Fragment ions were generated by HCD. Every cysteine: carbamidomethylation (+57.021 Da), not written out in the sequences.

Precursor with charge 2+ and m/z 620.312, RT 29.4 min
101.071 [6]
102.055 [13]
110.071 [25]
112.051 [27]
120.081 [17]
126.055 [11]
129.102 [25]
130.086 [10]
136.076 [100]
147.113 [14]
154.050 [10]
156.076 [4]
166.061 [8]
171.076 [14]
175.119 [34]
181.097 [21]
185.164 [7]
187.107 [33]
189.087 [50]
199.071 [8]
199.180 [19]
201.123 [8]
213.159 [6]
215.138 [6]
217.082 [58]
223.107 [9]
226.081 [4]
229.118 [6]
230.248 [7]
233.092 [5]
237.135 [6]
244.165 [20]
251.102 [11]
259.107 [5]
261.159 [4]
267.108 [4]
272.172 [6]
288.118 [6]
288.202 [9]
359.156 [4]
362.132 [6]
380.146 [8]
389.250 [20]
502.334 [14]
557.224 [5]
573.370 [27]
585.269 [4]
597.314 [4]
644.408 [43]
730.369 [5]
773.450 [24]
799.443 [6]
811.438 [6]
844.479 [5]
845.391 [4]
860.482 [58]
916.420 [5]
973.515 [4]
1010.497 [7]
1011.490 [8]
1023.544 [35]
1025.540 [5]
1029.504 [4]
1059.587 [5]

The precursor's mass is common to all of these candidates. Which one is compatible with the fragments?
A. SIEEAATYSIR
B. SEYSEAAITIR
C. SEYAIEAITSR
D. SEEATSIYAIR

Option: B; peptide: SEYSEAAITIR. b and y ions with a match: 3 for A, 11 for B, 5 for C and 4 for D.

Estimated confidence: 0.99
Peak annotations:
102.055 E immonium
136.076 Y immonium
175.119 y1
189.087 a2
199.071 b2-H2O
215.138 internal-IT
217.082 b2
223.107 internal-YS-CO
233.092 internal-YS-H2O
251.102 internal-YS
288.118 internal-SEA
288.202 y2
359.156 internal-SEAA
362.132 b3-H2O
380.146 b3
389.250 y3
502.334 y4
573.370 y5
644.408 y6
773.450 y7
860.482 y8
1023.544 y9